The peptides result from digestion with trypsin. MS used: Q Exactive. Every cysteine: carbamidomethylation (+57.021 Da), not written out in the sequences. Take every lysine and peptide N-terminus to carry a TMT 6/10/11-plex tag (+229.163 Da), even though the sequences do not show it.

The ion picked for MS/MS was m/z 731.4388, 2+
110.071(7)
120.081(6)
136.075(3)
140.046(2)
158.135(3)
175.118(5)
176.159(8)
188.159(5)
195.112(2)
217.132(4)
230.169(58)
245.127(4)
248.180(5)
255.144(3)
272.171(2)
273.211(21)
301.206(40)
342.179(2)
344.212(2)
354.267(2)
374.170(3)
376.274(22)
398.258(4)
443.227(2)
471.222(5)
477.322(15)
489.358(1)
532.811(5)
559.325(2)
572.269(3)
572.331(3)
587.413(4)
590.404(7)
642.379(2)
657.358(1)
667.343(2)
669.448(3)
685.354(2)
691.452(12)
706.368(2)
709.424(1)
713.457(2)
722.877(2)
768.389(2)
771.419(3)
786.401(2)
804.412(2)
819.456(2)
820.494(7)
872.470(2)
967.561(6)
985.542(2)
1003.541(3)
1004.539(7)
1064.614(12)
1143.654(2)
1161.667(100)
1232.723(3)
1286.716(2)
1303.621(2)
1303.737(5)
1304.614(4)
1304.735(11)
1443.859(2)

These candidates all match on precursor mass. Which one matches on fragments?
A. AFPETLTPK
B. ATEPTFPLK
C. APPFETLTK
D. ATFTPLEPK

C; APPFETLTK. Matched b and y fragment ions: 3 for A, 4 for B, 15 for C and 3 for D.

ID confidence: 99%
Labelled peaks:
- imm. F, 120.081
- internal PP, 195.112
- internal PF-CO, 217.132
- intact tag, 230.169
- internal PF, 245.127
- a1+, 273.211
- b1+, 301.206
- internal PPF, 342.179
- internal PFE, 374.170
- y1+, 376.274
- b2+, 398.258
- internal PPFE, 471.222
- y2+, 477.322
- y7++, 532.811
- internal PPFET, 572.269
- y8-H2O++, 572.331
- y3+, 590.404
- b4+, 642.379
- internal PPFETL, 685.354
- y4+, 691.452
- b5+, 771.419
- y5+, 820.494
- b6+, 872.470
- y6+, 967.561
- b7+, 985.542
- y7+, 1064.614
- y8-H2O+, 1143.654
- y8+, 1161.667